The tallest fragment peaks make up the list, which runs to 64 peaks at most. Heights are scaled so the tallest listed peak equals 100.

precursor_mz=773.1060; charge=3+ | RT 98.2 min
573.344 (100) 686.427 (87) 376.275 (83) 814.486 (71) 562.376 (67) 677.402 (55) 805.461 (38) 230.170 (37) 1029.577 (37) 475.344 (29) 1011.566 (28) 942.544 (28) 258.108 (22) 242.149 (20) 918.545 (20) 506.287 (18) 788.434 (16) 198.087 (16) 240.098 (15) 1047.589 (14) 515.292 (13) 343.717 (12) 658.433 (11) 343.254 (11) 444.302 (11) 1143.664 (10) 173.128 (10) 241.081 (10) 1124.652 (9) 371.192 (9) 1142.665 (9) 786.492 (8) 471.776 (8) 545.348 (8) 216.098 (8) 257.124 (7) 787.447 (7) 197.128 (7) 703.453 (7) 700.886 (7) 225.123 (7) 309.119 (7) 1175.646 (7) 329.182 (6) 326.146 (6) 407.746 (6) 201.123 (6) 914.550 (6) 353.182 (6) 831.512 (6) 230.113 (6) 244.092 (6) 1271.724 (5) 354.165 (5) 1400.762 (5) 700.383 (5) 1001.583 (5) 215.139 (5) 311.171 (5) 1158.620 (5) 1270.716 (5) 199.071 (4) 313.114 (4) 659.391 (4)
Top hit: (tmt)-LTEIQQSLQELQDSVK(tmt) (secure)
Mass error: +0.8 ppm
Intensity explained: 88%
Bond coverage: 15 of 15
Organism: Drosophila melanogaster
Measured neutral mass: 2316.296 Da
Order taken from the database: none
Marked peaks:
- 173.128: SL-CO internal
- 198.087: QS-H2O internal
- 201.123: SL internal
- 216.098: QS internal
- 230.113: QE-CO internal
- 230.170: cleaved tag
- 240.098: QE-H2O internal
- 242.149: IQ internal
- 244.092: QD internal
- 257.124: QQ internal
- 258.108: QE internal
- 311.171: QSL-H2O internal
- 329.182: QSL internal
- 343.254: b(1)+
- 353.182: EIQ-H2O internal
- 371.192: EIQ internal
- 376.275: y(1)+
- 444.302: b(2)+
- 475.344: y(2)+
- 515.292: y(7)-H2O++
- 545.348: a(3)+
- 562.376: y(3)+
- 573.344: b(3)+
- 658.433: a(4)+
- 659.391: y(4)-H2O+
- 677.402: y(4)+
- 686.427: b(4)+
- 786.492: a(5)+
- 787.447: y(5)-H2O+
- 788.434: y(5)-NH3+
- 805.461: y(5)+
- 814.486: b(5)+
- 914.550: a(6)+
- 918.545: y(6)+
- 942.544: b(6)+
- 1001.583: a(7)+
- 1011.566: b(7)-H2O+
- 1029.577: b(7)+
- 1047.589: y(7)+
- 1124.652: b(8)-H2O+
- 1142.665: b(8)+
- 1143.664: b(8)+ iso1
- 1158.620: y(8)-NH3+
- 1175.646: y(8)+
- 1270.716: b(9)+
- 1271.724: b(9)+ iso1

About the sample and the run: This sample is of Drosophila melanogaster origin. The sample: material: embryos; time: 18-24 h after egg laying; extract: anti-HA immunoprecipitation; mixed conditions: BRWD3-HA IP and Oregon-R control IP, 3 replicates each. Enzymatic digestion was performed using trypsin. Tandem mass spectra were obtained on Orbitrap Fusion by means of HCD fragmentation.